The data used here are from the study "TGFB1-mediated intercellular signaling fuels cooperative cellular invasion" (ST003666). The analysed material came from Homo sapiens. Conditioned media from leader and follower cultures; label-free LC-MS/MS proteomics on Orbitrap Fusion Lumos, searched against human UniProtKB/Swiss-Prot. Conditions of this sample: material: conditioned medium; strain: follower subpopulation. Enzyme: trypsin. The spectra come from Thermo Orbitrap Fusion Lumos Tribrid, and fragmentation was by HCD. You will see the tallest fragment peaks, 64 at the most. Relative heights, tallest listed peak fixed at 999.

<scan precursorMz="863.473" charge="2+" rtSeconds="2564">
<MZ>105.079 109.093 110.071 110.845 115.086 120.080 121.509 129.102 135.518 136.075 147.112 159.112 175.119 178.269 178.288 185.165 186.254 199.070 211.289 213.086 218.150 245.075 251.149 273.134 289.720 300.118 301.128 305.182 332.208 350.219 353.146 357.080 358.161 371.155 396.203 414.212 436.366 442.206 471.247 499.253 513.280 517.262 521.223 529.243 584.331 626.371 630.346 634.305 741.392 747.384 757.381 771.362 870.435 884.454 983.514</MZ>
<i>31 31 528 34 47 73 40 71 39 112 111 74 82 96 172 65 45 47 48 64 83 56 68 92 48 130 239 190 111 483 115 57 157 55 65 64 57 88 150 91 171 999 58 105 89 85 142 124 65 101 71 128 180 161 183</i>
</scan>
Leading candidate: VIHYIDELLIPDSAK 0.99
PTMs: none | Calculated mass: 1724.9349 Da | Bond coverage: 11 of 14 | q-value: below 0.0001 | Source protein: Transforming growth factor-beta-induced protein ig-h3 (TGFBI, Q15582) | Observed mass: 1724.931 Da | Cleavage: one end was not made by the enzyme | Order not shown by the fragments: V1-H3, P11-D12
Peak identities: 517.262: y5, 110.071: immonium H, 350.219: b3, 301.128: internal HY, 305.182: y3, 983.514: b8, 870.435: b7, 513.280: b4, 358.161: internal IDE, 471.247: internal IDEL, 630.346: y6, 300.118: internal PDS, 136.075: immonium Y, 332.208: b3-H2O, 147.112: y1, 529.243: internal HYID, 273.134: internal HY-CO, 499.253: y5-H2O, 626.371: b5, 218.150: y2, 129.102: y1-H2O, 251.149: internal IH, 741.392: b6, 185.165: a2, 213.086: internal PD, 414.212: internal IHY, 521.223: internal YIDE, 245.075: internal DE, 371.155: internal PDSA